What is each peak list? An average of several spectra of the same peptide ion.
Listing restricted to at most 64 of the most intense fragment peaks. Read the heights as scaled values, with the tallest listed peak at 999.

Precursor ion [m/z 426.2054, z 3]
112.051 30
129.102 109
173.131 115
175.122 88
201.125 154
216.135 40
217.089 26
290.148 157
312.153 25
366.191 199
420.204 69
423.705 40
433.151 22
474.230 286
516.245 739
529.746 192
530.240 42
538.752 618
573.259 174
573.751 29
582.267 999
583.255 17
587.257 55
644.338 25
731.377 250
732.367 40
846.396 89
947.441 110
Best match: LSETDSKPEDR
Match confidence: 0.99
Competing matches: none
Chemical formula: C51H85N15O23
Explained intensity: 94%
Order taken from the database: P8-E9
Explained peaks: 582.27 [y10++], 516.25 [y4], 538.75 [y9++], 474.23 [y8++], 731.38 [y6], 366.19 [y6++], 529.75 [y9-H2O++], 573.26 [y10-H2O++], 290.15 [y2], 201.13 [b2], 173.13 [a2], 947.44 [y8], 846.40 [y7], 175.12 [y1], 420.20 [p-H2O+++], 530.24 [y9-NH3++], 216.14 [internal-SK], 423.71 [y7++], 573.75 [y10-NH3++], 312.15 [b3-H2O], 644.34 [y5]

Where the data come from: Origin (species): Zea mays. Note that fragmentation was by CID.